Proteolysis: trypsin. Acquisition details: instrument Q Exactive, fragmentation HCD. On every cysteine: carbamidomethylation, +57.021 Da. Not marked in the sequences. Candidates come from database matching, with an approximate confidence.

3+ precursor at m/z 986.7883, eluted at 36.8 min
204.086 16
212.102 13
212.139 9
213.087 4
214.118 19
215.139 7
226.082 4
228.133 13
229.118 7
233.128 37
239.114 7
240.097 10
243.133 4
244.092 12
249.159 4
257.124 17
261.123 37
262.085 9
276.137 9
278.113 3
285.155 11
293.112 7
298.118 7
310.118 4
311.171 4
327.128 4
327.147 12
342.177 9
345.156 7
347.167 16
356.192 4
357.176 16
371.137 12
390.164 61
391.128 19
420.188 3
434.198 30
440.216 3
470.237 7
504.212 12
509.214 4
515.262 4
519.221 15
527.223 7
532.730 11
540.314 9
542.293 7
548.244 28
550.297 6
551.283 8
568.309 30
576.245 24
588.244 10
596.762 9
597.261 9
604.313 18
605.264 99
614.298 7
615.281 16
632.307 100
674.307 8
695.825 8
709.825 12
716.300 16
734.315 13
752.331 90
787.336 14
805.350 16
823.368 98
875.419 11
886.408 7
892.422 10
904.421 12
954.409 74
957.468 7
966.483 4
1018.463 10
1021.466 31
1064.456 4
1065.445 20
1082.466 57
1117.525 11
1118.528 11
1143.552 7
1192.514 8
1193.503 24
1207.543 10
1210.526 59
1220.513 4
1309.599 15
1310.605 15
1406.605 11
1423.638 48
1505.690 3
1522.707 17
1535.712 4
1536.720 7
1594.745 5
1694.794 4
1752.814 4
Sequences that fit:
* KM[+15.9949]NEIPYEWGTAVNVQQMAFGNSGDR | confident, 99%
Mods: oxidation on M2
Molecular formula: C127H192N36O42S2
Calculated mass: 2957.3436 Da
Mass error: -0.2 ppm
Bond coverage: 19 of 25
Measured neutral mass: 2957.343 Da
Order not fixed by the main ion series: K1-M2, N3-E4, P6-Y7, T11-A12, G24-R26
Interpreted peaks:
* 212.14 = b2-CH4SO+
* 214.12 = internal-VN
* 215.14 = internal-EI-CO
* 226.08 = internal-NE-H2O
* 228.13 = internal-VQ
* 233.13 = internal-PY-CO
* 243.13 = internal-EI
* 244.09 = internal-NE
* 257.12 = internal-QQ
* 261.12 = internal-PY
* 262.09 = internal-M[+15.9949]N
* 276.14 = b2+
* 285.16 = internal-AVN
* 293.11 = internal-YE
* 327.15 = internal-WGT-H2O
* 342.18 = internal-NVQ
* 345.16 = internal-WGT
* 347.17 = y3+
* 356.19 = internal-VQQ
* 357.18 = internal-NEI
* 390.16 = internal-PYE
* 391.13 = internal-M[+15.9949]NE
* 434.20 = y4+
* 470.24 = internal-NVQQ
* 504.21 = internal-M[+15.9949]NEI
* 519.22 = b4+
* 532.73 = y10-H2O++
* 548.24 = y5+
* 568.31 = b5-CH4SO+
* 576.25 = internal-PYEW
* 596.76 = y11-H2O++
* 597.26 = y11-H2O++ 13C
* 604.31 = a5+
* 605.26 = y6+
* 614.30 = b5-H2O+
* 615.28 = b5-NH3+
* 632.31 = b5+
* 674.31 = b11-H2O++
* 709.83 = b12-H2O++
* 734.32 = y7-H2O+
* 752.33 = y7+
* 823.37 = y8+
* 892.42 = b7+
* 954.41 = y9+
* 957.47 = b8-CH4SO+
* 1021.47 = b8+
* 1064.46 = y10-H2O+
* 1065.45 = y10-NH3+
* 1082.47 = y10+
* 1143.55 = b9-CH4SO+
* 1192.51 = y11-H2O+
* 1193.50 = y11-NH3+
* 1207.54 = b9+
* 1210.53 = y11+
* 1309.60 = y12+
* 1310.61 = y12+ 13C
* 1406.61 = y13-NH3+
* 1423.64 = y13+
* 1505.69 = y14-NH3+
* 1522.71 = y14+
* 1535.71 = b13+
* 1694.79 = y16+